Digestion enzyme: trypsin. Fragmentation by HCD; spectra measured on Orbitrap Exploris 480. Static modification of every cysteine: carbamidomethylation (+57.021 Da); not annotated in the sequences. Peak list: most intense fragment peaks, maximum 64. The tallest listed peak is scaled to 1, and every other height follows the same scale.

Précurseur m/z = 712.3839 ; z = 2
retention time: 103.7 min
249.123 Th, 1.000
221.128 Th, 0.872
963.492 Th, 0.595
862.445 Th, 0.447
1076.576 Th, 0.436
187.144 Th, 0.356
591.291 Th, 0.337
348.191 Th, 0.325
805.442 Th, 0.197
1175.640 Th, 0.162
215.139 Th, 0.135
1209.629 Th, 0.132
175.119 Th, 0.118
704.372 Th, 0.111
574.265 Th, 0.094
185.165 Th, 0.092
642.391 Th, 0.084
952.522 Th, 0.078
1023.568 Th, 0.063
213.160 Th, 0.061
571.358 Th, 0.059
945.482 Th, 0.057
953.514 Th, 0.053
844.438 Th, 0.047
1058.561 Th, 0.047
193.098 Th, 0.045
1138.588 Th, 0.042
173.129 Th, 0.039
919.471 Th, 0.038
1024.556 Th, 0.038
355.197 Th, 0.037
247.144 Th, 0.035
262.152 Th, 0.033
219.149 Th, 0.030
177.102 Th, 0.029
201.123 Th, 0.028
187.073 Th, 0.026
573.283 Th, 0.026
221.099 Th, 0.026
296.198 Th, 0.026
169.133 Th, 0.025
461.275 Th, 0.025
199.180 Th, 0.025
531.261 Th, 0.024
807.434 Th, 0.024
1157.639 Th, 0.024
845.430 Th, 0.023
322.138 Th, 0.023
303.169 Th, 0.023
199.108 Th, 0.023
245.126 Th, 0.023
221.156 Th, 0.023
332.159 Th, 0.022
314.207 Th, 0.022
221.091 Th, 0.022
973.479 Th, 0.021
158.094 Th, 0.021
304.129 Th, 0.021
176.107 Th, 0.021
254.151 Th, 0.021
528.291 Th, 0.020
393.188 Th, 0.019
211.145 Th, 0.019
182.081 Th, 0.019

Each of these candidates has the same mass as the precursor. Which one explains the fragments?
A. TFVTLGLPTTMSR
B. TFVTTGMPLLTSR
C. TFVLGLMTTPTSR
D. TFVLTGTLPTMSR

The peptide is TFVLTGTLPTMSR (D). Matched b and y ion counts: 8 for A, 6 for B, 8 for C and 12 for D.

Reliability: 99%
Annotation: y1 = 175.119 | y2 = 262.152 | y3 = 393.188 | y5 = 591.291 | y6 = 704.372 | y8 = 862.445 | y9 = 963.492 | y10 = 1076.576 | y11 = 1175.640 | b2 = 249.123 | b3 = 348.191 | b4 = 461.275 | y1-NH3 = 158.094 | y2-NH3 = 245.126 | y5-H2O = 573.283 | y5-NH3 = 574.265 | y8-H2O = 844.438 | y9-H2O = 945.482 | y10-H2O = 1058.561 | y11-H2O = 1157.639 | a2 = 221.128 | VL-CO internal = 185.165 | LT-CO internal = 187.144 | PT internal = 199.108 | LP internal = 211.145 | VL internal = 213.160 | LT internal = 215.139 | FV-CO internal = 219.149 | FV internal = 247.144 | VLT-H2O internal = 296.198 | VLT internal = 314.207